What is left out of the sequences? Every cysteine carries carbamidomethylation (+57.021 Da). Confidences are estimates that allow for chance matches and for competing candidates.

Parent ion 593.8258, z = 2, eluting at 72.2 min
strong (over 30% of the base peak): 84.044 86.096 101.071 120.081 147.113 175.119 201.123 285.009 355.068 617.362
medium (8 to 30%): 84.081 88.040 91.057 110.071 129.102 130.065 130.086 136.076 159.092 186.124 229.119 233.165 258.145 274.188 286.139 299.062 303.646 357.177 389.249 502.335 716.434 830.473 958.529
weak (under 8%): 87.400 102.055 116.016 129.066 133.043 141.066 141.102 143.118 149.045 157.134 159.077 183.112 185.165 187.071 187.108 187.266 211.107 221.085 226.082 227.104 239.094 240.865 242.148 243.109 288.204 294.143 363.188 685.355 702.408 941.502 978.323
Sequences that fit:
- DLQNVN(+0.98)ITLR [0.99]
Calculated monoisotopic mass: 1185.6354 Da
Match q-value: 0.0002
Peak identities:
  84.044 imm. Q-NH3
  86.096 imm. L/I
  88.040 a1
  101.071 imm. Q
  175.119 y1
  201.123 a2
  211.107 b2-H2O
  229.119 b2
  288.204 y2
  357.177 b3
  389.249 y3
  502.335 y4
  617.362 y5
  716.434 y6
  830.473 y7
  941.502 y8-NH3
  958.529 y8

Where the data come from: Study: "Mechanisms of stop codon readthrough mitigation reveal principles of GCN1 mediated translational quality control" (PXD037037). Organisms in this study: Caenorhabditis elegans and Homo sapiens. The protease here was trypsin. MS/MS on Q Exactive HF, fragmentation by HCD.